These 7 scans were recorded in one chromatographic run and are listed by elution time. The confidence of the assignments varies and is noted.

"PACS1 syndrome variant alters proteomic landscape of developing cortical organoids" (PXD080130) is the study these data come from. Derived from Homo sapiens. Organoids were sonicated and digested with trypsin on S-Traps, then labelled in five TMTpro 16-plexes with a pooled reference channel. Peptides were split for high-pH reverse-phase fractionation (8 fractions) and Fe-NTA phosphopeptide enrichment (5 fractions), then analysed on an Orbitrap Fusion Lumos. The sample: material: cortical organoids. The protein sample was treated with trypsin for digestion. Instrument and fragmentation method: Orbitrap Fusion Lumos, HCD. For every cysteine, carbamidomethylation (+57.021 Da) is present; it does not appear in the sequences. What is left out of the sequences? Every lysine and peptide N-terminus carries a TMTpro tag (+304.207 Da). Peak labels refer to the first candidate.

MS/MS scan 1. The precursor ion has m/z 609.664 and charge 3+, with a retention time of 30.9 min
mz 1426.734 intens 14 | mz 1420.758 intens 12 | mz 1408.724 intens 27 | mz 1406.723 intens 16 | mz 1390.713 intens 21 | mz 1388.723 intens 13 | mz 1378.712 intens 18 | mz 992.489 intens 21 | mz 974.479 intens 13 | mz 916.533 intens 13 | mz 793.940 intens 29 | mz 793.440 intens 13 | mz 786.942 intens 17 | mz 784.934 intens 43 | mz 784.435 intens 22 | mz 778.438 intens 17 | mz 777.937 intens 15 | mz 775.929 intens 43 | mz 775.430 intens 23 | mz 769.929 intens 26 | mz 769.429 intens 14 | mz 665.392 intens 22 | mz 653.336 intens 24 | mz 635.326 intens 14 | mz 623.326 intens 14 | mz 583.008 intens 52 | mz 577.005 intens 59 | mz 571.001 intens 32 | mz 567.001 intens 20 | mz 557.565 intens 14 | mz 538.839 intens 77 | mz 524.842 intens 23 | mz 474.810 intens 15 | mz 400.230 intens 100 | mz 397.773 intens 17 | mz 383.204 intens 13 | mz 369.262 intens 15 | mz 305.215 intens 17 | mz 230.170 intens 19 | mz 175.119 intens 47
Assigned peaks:
  175.12 y1 +R
  400.23 y3 +PQ
  369.26 b1++ +K
  397.77 b2++ +G
  474.81 b4++ +PG
  538.84 b5++ +Q
  383.20 y3-NH3
  653.34 y6-H3PO4
  992.49 y10-H3PO4
  665.39 b8-H3PO4++
  577.01 precursor-H3PO4+++
  305.22 intact tag
Proposed sequence: KGPGQPSS(ph)PQR
Est. probability: 0.90
Next best: KGPGQPS(ph)SPQR 0.10
Modifications: phosphorylation on S8
Molecular formula: C63[13C]14H130N19[15N]4O25P
Calculated mass: 1825.9697 Da
Intensity explained: 42%
From protein: CD2 antigen cytoplasmic tail-binding protein 2 (CD2BP2, O95400)

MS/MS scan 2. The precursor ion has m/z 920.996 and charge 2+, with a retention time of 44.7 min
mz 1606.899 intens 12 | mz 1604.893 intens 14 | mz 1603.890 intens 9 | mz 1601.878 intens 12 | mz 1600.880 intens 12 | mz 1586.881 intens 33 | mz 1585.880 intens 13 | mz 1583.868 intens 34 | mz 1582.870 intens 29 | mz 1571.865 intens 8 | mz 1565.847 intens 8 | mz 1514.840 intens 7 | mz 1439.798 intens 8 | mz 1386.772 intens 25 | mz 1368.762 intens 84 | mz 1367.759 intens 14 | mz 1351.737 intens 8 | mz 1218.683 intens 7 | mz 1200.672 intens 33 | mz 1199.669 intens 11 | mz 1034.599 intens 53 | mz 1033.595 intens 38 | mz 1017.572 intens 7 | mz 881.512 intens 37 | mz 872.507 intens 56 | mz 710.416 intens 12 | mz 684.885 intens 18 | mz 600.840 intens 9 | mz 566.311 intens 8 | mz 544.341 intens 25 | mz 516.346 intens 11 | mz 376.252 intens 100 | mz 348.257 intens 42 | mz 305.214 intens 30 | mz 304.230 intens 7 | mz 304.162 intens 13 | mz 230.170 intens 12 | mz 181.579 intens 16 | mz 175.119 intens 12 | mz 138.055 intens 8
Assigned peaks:
  175.12 y1 +R
  304.16 y2 +E
  1033.60 y6
  376.25 b1 +A
  544.34 b3 +PA
  1199.67 y8-H3PO4
  1367.76 y10-H3PO4
  710.42 b5-H3PO4
  348.26 a1
  516.35 a3
  305.21 intact tag
Proposed sequence: APAPS(ph)PAKEER
Est. probability: 0.99
Modifications: phosphorylation on S5
Molecular formula: C65[13C]14H132N17[15N]4O26P
Calculated mass: 1839.9741 Da
Intensity explained: 34%
From protein: Paralemmin-1 (PALM, O75781)

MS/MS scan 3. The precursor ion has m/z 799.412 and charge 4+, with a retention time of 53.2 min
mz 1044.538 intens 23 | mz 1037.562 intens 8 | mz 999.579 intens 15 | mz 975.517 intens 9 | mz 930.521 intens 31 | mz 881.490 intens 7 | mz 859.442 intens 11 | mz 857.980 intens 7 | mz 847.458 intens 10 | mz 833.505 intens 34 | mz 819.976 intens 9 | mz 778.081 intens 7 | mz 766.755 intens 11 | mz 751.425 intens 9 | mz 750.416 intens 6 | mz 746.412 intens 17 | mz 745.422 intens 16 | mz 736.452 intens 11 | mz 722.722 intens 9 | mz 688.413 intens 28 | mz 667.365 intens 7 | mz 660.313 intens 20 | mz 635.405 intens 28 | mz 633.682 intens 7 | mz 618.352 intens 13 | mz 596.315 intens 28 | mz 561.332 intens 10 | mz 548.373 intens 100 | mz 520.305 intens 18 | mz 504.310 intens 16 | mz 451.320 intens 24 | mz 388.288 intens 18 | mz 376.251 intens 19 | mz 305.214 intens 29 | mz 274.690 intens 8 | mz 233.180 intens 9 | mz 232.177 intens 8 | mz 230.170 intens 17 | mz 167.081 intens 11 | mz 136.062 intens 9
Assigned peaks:
  451.32 y1 +K
  548.37 y2 +P
  274.69 y2++
  635.41 y3 +S
  736.45 y4 +T
  833.51 y5 +P
  376.25 b1 +A
  504.31 b2 +Q
  561.33 b3 +G
  618.35 b4 +G
  746.41 b5 +Q
  847.46 b6 +T
  975.52 b7 +Q
  999.58 y7-H3PO4
  1044.54 b8-H3PO4
  881.49 b12-H3PO4++
  305.21 intact tag
Proposed sequence: AQGGQTQS(ph)PTKSHTPS(ph)PTSPK
Est. probability: 0.65
Next best: AQGGQTQSPTKS(ph)HTPS(ph)PTSPK 0.10

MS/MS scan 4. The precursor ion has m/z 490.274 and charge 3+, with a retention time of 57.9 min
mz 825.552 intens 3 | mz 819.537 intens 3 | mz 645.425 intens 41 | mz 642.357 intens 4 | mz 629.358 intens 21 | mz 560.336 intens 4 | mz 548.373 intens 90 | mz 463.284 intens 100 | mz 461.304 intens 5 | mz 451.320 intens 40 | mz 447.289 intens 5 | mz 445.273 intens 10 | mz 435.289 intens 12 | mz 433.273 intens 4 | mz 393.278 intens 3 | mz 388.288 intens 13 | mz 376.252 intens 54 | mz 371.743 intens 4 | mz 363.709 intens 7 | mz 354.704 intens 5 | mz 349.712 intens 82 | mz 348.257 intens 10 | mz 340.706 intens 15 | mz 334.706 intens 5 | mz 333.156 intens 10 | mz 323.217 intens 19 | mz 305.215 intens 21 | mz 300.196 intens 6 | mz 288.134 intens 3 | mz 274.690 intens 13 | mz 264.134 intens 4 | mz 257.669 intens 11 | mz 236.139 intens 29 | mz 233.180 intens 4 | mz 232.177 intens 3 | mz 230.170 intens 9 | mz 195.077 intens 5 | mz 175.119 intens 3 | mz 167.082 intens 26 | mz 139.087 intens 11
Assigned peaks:
  451.32 y1 +K
  548.37 y2 +P
  274.69 y2++
  645.43 y3 +P
  323.22 y3++
  371.74 y4++ +P
  376.25 b1 +A
  463.28 b2 +S
  560.34 b3 +P
  445.27 b2-H2O
  629.36 b4-H3PO4
  348.26 a1
  435.29 a2
  305.22 intact tag
Proposed sequence: ASPS(ph)PPPK
Est. probability: 0.99
Modifications: phosphorylation on S4
Molecular formula: C51[13C]14H108N11[15N]4O20P
Calculated mass: 1467.7984 Da
Intensity explained: 61%
From protein: Serine/arginine repetitive matrix protein 1 (SRRM1, Q8IYB3)

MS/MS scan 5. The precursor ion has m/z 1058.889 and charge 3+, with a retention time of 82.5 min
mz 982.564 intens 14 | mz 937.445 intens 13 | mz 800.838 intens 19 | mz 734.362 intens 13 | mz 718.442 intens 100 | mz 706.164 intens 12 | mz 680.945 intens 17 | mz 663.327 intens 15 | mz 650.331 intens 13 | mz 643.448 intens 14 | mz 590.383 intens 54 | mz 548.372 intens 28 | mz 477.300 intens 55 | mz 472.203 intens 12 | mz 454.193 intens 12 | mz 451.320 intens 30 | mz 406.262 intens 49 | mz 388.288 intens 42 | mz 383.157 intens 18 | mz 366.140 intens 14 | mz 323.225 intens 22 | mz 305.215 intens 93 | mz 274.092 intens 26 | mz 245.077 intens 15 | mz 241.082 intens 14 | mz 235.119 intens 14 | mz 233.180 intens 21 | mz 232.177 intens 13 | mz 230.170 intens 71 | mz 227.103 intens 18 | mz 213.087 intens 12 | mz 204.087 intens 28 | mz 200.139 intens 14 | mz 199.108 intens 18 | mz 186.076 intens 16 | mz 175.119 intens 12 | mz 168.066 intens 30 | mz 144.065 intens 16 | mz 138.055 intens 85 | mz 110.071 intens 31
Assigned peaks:
  406.26 b1 +T
  477.30 b2 +A
  590.38 b3 +L
  718.44 b4 +Q
  680.95 b7++ +PLK
  643.45 PLK internal
  982.56 PLKHSD internal
  110.07 immonium H
  305.22 intact tag
Proposed sequence: TALQPLKHSDS(ph)KEDDGQEIA
Est. probability: 0.45
Next best: TALQPLKHS(ph)DSKEDDGQEIA 0.45
From protein: CD276 antigen (CD276, Q5ZPR3)

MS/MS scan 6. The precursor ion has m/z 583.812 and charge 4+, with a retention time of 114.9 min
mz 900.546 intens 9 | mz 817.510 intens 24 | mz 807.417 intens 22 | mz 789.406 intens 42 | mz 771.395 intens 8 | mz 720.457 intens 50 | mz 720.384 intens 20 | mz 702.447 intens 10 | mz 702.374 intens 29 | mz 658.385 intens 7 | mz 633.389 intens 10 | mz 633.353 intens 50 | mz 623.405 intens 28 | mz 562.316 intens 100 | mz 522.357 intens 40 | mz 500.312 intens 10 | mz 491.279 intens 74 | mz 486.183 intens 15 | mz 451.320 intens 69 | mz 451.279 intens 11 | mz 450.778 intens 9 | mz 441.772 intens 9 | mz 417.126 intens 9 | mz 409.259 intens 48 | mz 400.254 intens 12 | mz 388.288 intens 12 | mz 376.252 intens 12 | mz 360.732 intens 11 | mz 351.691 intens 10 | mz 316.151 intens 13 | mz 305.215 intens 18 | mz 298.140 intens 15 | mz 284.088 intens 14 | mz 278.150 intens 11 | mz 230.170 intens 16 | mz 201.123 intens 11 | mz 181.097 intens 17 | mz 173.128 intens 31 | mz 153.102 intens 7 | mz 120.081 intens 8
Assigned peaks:
  451.32 y1 +K
  522.36 y2 +A
  623.41 y3 +T
  720.46 y4 +P
  360.73 y4++
  817.51 y5 +P
  409.26 y5++
  376.25 b1 +A
  491.28 b2 +D
  562.32 b3 +A
  633.35 b4 +A
  720.38 b5 +S
  807.42 b6 +S
  702.45 y4-H2O
  400.25 y5-H2O++
  900.55 y6-H3PO4
  450.78 y6-H3PO4++
  500.31 y7-H3PO4++
  702.37 b5-H2O
  789.41 b6-H2O
  173.13 SL-CO internal
  201.12 SL internal
  298.14 TVD-H2O internal
  316.15 TVD internal
  305.22 intact tag
  451.28 y6-H3PO4++ iso1
Proposed sequence: ADAASSLTVDVT(ph)PPTAK
Est. probability: 0.95
Modifications: phosphorylation on T12
Molecular formula: C86[13C]14H169N20[15N]4O36P
Calculated mass: 2331.2220 Da
Intensity explained: 83%
From protein: Golgi reassembly-stacking protein 2 (GORASP2, Q9H8Y8)

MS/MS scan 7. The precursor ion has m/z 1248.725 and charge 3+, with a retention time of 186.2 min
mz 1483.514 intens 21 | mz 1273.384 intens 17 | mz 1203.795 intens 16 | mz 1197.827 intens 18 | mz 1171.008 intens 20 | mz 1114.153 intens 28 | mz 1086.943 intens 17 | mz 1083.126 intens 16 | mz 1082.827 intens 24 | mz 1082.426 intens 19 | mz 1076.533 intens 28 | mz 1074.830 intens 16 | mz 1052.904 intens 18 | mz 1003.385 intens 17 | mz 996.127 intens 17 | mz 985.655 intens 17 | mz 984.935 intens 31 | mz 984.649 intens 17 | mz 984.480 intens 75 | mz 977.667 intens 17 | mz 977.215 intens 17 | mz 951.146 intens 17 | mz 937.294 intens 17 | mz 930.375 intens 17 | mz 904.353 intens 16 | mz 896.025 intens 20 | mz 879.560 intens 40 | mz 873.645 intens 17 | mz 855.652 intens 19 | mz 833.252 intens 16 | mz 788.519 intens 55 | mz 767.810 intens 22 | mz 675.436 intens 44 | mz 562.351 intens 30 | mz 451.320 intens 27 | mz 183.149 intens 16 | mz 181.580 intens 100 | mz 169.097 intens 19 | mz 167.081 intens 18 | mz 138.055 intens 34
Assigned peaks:
  451.32 y1 +K
  879.56 y5
  562.35 b3 +LGS
  675.44 b4 +L
  788.52 b5 +L
  984.65 b7 +PV
  985.66 b7 iso1
Proposed sequence: LGSLLPVLS(ph)PTSLPSPLPATLETPVPAFLK
Est. probability: 0.40
Next best: LGSLLPVLSPTSLPSPLPATLET(ph)PVPAFLK 0.10; LGSLLPVLSPTSLPS(ph)PLPATLETPVPAFLK 0.05